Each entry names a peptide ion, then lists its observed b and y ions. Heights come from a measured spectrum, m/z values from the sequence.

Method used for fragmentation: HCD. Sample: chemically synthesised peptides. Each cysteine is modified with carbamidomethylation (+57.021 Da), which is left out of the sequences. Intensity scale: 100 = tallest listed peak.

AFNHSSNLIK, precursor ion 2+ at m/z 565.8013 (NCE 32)
```text
| 147.113 | 99 | <y1+>;
| 219.113 | 34 | <b2+>;
| 260.197 | 39 | <y2+>;
| 333.156 | 6 | <b3+>;
| 373.281 | 5 | <y3+>;
| 379.664 | 8 | <b7++>;
| 399.727 | 36 | <y7++>;
| 436.206 | 12 | <b8++>;
| 456.749 | 53 | <y8++>;
| 470.215 | 16 | <b4+>;
| 487.324 | 3 | <y4+>;
| 530.283 | 25 | <y9++>;
| 574.356 | 16 | <y5+>;
| 644.279 | 5 | <b6+>;
| 661.388 | 61 | <y6+>;
| 758.322 | 66 | <b7+>;
| 798.447 | 42 | <y7+>;
| 871.406 | 100 | <b8+>;
| 912.490 | 34 | <y8+>;
| 984.490 | 18 | <b9+>
```

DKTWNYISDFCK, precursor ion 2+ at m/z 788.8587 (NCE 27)
```text
| 147.113 | 17 | <y1+>;
| 244.129 | 72 | <b2+>;
| 307.143 | 41 | <y2+>;
| 345.177 | 41 | <b3+>;
| 454.212 | 57 | <y3+>;
| 531.256 | 18 | <b4+>;
| 569.239 | 19 | <y4+>;
| 616.774 | 1 | <y9++>;
| 645.299 | 8 | <b5+>;
| 656.271 | 77 | <y5+>;
| 667.298 | 2 | <y10++>;
| 731.345 | 41 | <y11++>;
| 769.355 | 64 | <y6+>;
| 808.362 | 12 | <b6+>;
| 921.446 | 18 | <b7+>;
| 932.418 | 57 | <y7+>;
| 1008.479 | 6 | <b8+>;
| 1046.461 | 76 | <y8+>;
| 1123.505 | 26 | <b9+>;
| 1232.541 | 82 | <y9+>;
| 1270.574 | 10 | <b10+>;
| 1333.588 | 100 | <y10+>;
| 1430.604 | 9 | <b11+>
```

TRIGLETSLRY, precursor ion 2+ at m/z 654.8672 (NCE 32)
```text
| 182.081 | 21 | <y1+>;
| 258.156 | 36 | <b2+>;
| 338.182 | 7 | <y2+>;
| 538.298 | 7 | <y4+>;
| 541.346 | 14 | <b5+>;
| 564.330 | 100 | <b10++>;
| 604.343 | 21 | <y10++>;
| 639.346 | 57 | <y5+>;
| 670.388 | 50 | <b6+>;
| 768.389 | 36 | <y6+>;
| 771.436 | 14 | <b7+>;
| 858.468 | 36 | <b8+>;
| 881.473 | 14 | <y7+>;
| 938.494 | 93 | <y8+>;
| 971.552 | 29 | <b9+>;
| 1051.578 | 86 | <y9+>
```

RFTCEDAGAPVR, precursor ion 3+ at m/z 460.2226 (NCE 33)
```text
| 175.119 | 24 | <y1+>;
| 186.124 | 19 | <y3++>;
| 221.642 | 1 | <y4++>;
| 274.187 | 7 | <y2+>;
| 283.131 | 1 | <b4++>;
| 304.177 | 13 | <b2+>;
| 347.652 | 3 | <b5++>;
| 371.240 | 71 | <y3+>;
| 405.166 | 2 | <b6++>;
| 405.224 | 26 | <b3+>;
| 442.277 | 17 | <y4+>;
| 499.299 | 100 | <y5+>;
| 565.255 | 34 | <b4+>;
| 570.336 | 36 | <y6+>;
| 685.363 | 18 | <y7+>;
| 694.298 | 17 | <b5+>;
| 809.325 | 52 | <b6+>;
| 814.405 | 2 | <y8+>;
| 880.362 | 2 | <b7+>;
| 937.383 | 14 | <b8+>
```

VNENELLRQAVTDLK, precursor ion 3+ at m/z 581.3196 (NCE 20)
```text
| 147.113 | 2 | <y1+>;
| 214.119 | 32 | <b2+>;
| 260.197 | 24 | <y2+>;
| 343.161 | 8 | <b3+>;
| 457.204 | 2 | <b4+>;
| 465.772 | 13 | <y8++>;
| 476.271 | 5 | <y4+>;
| 484.762 | 4 | <b8++>;
| 522.314 | 13 | <y9++>;
| 548.791 | 4 | <b9++>;
| 578.856 | 14 | <y10++>;
| 584.309 | 13 | <b10++>;
| 586.247 | 2 | <b5+>;
| 633.844 | 5 | <b11++>;
| 643.377 | 11 | <y11++>;
| 646.377 | 4 | <y6+>;
| 684.367 | 1 | <b12++>;
| 699.331 | 2 | <b6+>;
| 700.399 | 32 | <y12++>;
| 741.881 | 14 | <b13++>;
| 764.920 | 100 | <y13++>;
| 774.436 | 5 | <y7+>;
| 812.415 | 2 | <b7+>;
| 821.942 | 73 | <y14++>
```

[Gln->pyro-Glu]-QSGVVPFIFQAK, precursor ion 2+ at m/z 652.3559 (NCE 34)
```text
| 147.113 | 4 | <y1+>;
| 199.071 | 1 | <b2+>;
| 218.150 | 5 | <y2+>;
| 346.208 | 8 | <y3+>;
| 355.161 | 72 | <b4+>;
| 425.745 | 20 | <y7++>;
| 454.230 | 5 | <b5+>;
| 475.279 | 1 | <y8++>;
| 493.277 | 29 | <y4+>;
| 606.361 | 16 | <y5+>;
| 753.429 | 12 | <y6+>;
| 850.482 | 100 | <y7+>;
| 949.551 | 9 | <y8+>
```

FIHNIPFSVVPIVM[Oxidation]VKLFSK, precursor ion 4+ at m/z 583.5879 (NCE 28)
```text
| 147.113 | 3 | <y1+>;
| 234.145 | 1 | <y2+>;
| 361.703 | 6 | <b6++>;
| 381.213 | 2 | <y3+>;
| 393.239 | 12 | <y10+++>;
| 398.219 | 1 | <b3+>;
| 426.261 | 2 | <y11+++>;
| 435.237 | 1 | <b7++>;
| 478.753 | 5 | <b8++>;
| 484.286 | 4 | <y8++>;
| 494.297 | 2 | <y4+>;
| 512.262 | 4 | <b4+>;
| 528.287 | 4 | <b9++>;
| 540.828 | 2 | <y9++>;
| 569.669 | 2 | <y15+++>;
| 589.354 | 100 | <y10++>;
| 622.392 | 2 | <y5+>;
| 625.346 | 16 | <b5+>;
| 626.348 | 5 | <b11++>;
| 638.888 | 15 | <y11++>;
| 688.423 | 3 | <y12++>;
| 731.939 | 7 | <y13++>;
| 805.473 | 2 | <y14++>;
| 868.496 | 3 | <y7+>;
| 869.467 | 4 | <b7+>;
| 956.499 | 6 | <b8+>;
| 967.565 | 6 | <y8+>;
| 1055.567 | 8 | <b9+>;
| 1154.636 | 1 | <b10+>;
| 1177.701 | 5 | <y10+>
```

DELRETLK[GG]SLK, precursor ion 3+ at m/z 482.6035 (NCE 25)
```text
| 147.113 | 9 | <y1+>;
| 245.077 | 22 | <b2+>;
| 257.635 | 1 | <b4++>;
| 260.197 | 4 | <y2+>;
| 295.187 | 4 | <y4++>;
| 322.156 | 2 | <b5++>;
| 347.229 | 15 | <y3+>;
| 351.729 | 4 | <y5++>;
| 372.680 | 6 | <b6++>;
| 402.253 | 1 | <y6++>;
| 429.222 | 1 | <b7++>;
| 514.262 | 2 | <b4+>;
| 544.825 | 14 | <y8++>;
| 550.291 | 4 | <b8++>;
| 589.367 | 35 | <y4+>;
| 593.807 | 2 | <b9++>;
| 601.367 | 100 | <y9++>;
| 643.305 | 6 | <b5+>;
| 650.349 | 2 | <b10++>;
| 665.888 | 7 | <y10++>;
| 702.451 | 10 | <y5+>;
| 744.352 | 17 | <b6+>;
| 803.499 | 2 | <y6+>;
| 857.436 | 7 | <b7+>;
| 932.541 | 1 | <y7+>
```

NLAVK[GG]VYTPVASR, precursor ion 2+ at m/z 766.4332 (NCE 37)
```text
| 175.119 | 13 | <y1+>;
| 228.134 | 81 | <b2+>;
| 262.151 | 5 | <y2+>;
| 299.171 | 62 | <b3+>;
| 333.188 | 8 | <y3+>;
| 398.240 | 5 | <b4+>;
| 432.257 | 2 | <y4+>;
| 529.309 | 44 | <y5+>;
| 567.817 | 5 | <y9++>;
| 617.351 | 2 | <y10++>;
| 630.357 | 29 | <y6+>;
| 640.378 | 3 | <b5+>;
| 793.420 | 100 | <y7+>;
| 892.489 | 98 | <y8+>;
| 1134.627 | 69 | <y9+>;
| 1233.695 | 33 | <y10+>;
| 1304.732 | 22 | <y11+>
```

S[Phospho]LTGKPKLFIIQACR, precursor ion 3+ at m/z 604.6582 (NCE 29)
```text
| 175.119 | 4 | <y1+>;
| 324.168 | 15 | <y5++>;
| 335.150 | 6 | <y2+>;
| 380.710 | 3 | <y6++>;
| 382.137 | 4 | <b3+>;
| 406.187 | 30 | <y3+>;
| 454.245 | 3 | <y7++>;
| 510.787 | 6 | <y8++>;
| 534.245 | 85 | <y4+>;
| 623.360 | 24 | <y10++>;
| 647.329 | 100 | <y5+>;
| 687.408 | 4 | <y11++>;
| 715.919 | 23 | <y12++>;
| 760.413 | 42 | <y6+>;
| 766.443 | 26 | <y13++>;
| 907.482 | 18 | <y7+>;
| 1020.566 | 5 | <y8+>
```

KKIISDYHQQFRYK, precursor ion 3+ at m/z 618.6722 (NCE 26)
```text
| 129.102 | 72 | <b2++>;
| 147.113 | 35 | <y1+>;
| 257.197 | 16 | <b2+>;
| 370.281 | 7 | <b3+>;
| 435.235 | 7 | <y6++>;
| 493.277 | 7 | <b8++>;
| 557.306 | 9 | <b9++>;
| 585.296 | 56 | <y8++>;
| 613.346 | 79 | <y4+>;
| 685.424 | 19 | <b6+>;
| 686.326 | 19 | <y10++>;
| 741.404 | 14 | <y5+>;
| 742.868 | 37 | <y11++>;
| 799.410 | 100 | <y12++>;
| 863.457 | 65 | <y13++>;
| 869.463 | 14 | <y6+>
```

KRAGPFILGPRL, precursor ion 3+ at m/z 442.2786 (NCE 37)
```text
| 132.102 | 2 | <y1+>;
| 193.132 | 2 | <y3++>;
| 255.661 | 7 | <b5++>;
| 285.203 | 2 | <b2+>;
| 288.203 | 2 | <y2+>;
| 329.195 | 30 | <b6++>;
| 385.256 | 13 | <y3+>;
| 385.737 | 2 | <b7++>;
| 413.262 | 7 | <b4+>;
| 442.277 | 100 | <y4+>;
| 510.315 | 3 | <b5+>;
| 555.361 | 76 | <y5+>;
| 657.383 | 44 | <b6+>;
| 668.445 | 12 | <y6+>;
| 770.467 | 11 | <b7+>;
| 815.514 | 3 | <y7+>
```